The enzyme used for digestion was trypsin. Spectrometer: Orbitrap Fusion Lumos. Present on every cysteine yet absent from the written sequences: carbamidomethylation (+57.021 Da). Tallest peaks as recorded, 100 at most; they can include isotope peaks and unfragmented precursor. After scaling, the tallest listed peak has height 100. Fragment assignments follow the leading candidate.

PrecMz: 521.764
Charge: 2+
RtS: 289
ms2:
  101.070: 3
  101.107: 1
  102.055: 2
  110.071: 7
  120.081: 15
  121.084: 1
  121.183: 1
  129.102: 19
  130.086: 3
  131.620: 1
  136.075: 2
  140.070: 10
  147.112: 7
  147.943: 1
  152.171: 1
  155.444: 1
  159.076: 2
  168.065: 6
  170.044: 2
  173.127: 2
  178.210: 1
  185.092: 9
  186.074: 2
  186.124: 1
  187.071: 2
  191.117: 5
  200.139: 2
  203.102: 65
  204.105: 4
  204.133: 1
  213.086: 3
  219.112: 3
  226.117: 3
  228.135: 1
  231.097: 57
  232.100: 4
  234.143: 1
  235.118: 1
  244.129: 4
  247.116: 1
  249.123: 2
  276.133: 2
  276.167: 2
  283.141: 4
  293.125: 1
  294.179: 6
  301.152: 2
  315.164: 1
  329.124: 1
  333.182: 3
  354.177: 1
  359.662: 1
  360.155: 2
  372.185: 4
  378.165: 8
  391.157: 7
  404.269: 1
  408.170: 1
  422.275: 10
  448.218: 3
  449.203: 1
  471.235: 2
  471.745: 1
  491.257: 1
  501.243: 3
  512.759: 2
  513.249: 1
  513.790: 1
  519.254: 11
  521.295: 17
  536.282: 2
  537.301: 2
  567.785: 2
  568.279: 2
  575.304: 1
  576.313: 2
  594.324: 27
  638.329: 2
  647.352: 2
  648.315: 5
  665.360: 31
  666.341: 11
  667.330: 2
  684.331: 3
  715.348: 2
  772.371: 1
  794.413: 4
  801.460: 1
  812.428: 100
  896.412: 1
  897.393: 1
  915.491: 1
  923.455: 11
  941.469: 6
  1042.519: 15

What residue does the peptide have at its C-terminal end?
Lysine, symbol K.

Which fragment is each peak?
y1 +K 147.112 | y2 +F 294.179 | y3 +K 422.275 | y4 +D 537.301 | y5 +G 594.324 | y6 +A 665.360 | y6^2+ 333.182 | y7 +F 812.428 | y8 +E 941.469 | y8^2+ 471.235 | b2 +TE 231.097 | b3 +F 378.165 | b4 +A 449.203 | b8 896.412 | y1-18 129.102 | y1-17 130.086 | y2-18 276.167 | y5-18 576.313 | y6-18 647.352 | y7-18 794.413 | y8-18 923.455 | b2-18 213.086 | b3-18 360.155 | a2 203.102 | prec-18^2+ 512.759 | prec-17^2+ 513.249 | prec 1042.519 | int(FA-28) 191.117 | int(FA) 219.112 | int(DK) 244.129 | int(FAG) 276.133 | int(GDK) 301.152 | int(AGDK) 372.185 | int(GDKF) 448.218 | imm(K) 101.107 | imm(E) 102.055 | imm(F) 120.081 | imm(F) 13C 121.084 | a2 13C 204.105 | b2 13C 232.100

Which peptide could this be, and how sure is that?
TEFAGDKFK [99%]

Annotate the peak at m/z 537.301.
The ion at m/z 537.301 is y4, corresponding to the last 4 residues (DKFK), charge 1+.